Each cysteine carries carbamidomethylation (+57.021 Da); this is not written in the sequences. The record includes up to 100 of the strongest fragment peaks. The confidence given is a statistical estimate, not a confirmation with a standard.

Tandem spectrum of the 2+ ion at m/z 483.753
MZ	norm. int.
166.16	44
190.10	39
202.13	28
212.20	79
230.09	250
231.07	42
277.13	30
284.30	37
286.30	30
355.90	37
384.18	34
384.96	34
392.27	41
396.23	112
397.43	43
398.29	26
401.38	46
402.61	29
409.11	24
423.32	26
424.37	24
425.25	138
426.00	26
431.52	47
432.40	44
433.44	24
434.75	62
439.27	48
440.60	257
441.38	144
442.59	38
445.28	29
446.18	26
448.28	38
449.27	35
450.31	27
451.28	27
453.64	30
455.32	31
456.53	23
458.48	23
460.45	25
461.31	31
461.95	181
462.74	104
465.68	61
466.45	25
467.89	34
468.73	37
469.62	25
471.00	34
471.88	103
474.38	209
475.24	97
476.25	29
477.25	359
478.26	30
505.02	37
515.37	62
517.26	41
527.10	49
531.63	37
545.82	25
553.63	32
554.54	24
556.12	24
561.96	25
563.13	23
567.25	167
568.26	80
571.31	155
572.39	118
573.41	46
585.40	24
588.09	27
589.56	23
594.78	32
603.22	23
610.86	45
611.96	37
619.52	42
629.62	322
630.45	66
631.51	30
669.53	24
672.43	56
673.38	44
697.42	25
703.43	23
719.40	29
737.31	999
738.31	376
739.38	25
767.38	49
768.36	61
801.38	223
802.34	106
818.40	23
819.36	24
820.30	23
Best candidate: TKPLMTEF
Conf.: 98%
Modifications: none
Intensity explained: 32%
Backbone bonds with an ion: 4 of 7
Protein match: Inter-alpha-trypsin inhibitor heavy chain H5 (ITIH5, Q86UX2)
Position in protein: 47-54
Cleavage: one end was not made by the enzyme
Residues the ladder does not order: T1-K2, P3-M5
Fragment assignments: 166.16 (y1+); 396.23 (y3+); 737.31 (y6+); 230.09 (b2+); 571.31 (b5+); 672.43 (b6+); 801.38 (b7+); 202.13 (a2+); 738.31 (y6+ isotope); 802.34 (b7+ isotope)

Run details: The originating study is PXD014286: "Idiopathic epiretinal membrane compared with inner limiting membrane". Source organism: Homo sapiens. Conditions of this sample: material: epiretinal membrane; clinical group: idiopathic epiretinal membrane. The enzyme used for digestion was trypsin. Tandem mass spectra were obtained on Orbitrap Fusion by means of CID fragmentation. Fragment tolerance: 0.5 m/z.